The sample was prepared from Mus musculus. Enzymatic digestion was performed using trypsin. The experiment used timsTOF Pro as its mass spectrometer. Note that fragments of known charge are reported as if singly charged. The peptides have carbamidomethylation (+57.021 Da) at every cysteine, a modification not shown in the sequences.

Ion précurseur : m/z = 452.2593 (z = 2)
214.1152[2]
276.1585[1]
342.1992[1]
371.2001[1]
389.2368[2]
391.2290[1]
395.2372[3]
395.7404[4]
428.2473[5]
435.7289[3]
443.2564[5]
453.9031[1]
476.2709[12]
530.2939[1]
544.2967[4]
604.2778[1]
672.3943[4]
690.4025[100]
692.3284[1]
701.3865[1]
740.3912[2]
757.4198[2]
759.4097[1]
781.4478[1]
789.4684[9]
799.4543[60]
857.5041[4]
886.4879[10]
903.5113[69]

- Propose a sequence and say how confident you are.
  NVK[+86.0368]SLEK (confidence 90%)

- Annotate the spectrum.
  - 690.4025: y(5)+
- 903.5113: precursor+
- 476.2709: y(4)+
- 789.4684: y(6)+
- 443.2564: precursor-H2O++
- 428.2473: b(3)+
- 672.3943: y(5)-H2O+
- 544.2967: int K[+86.0368]SLE
- 395.2372: y(6)++
- 757.4198: b(6)+
- 389.2368: y(3)+
- 214.1152: b(2)+
- 740.3912: b(6)-NH3+
- 276.1585: y(2)+

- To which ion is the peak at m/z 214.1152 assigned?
  Ion b(2)+ is the peak at m/z 214.1152: the first 2 residues (NV), charge 1+.

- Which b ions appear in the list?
  b2, b3 and b6.

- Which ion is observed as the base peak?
  mz=690.4025; ion=y(5)+; description=the last 5 residues (KSLEK), charge 1+

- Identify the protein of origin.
  Small ribosomal subunit protein uS10 (Rps20, P60867), residues 28 to 34.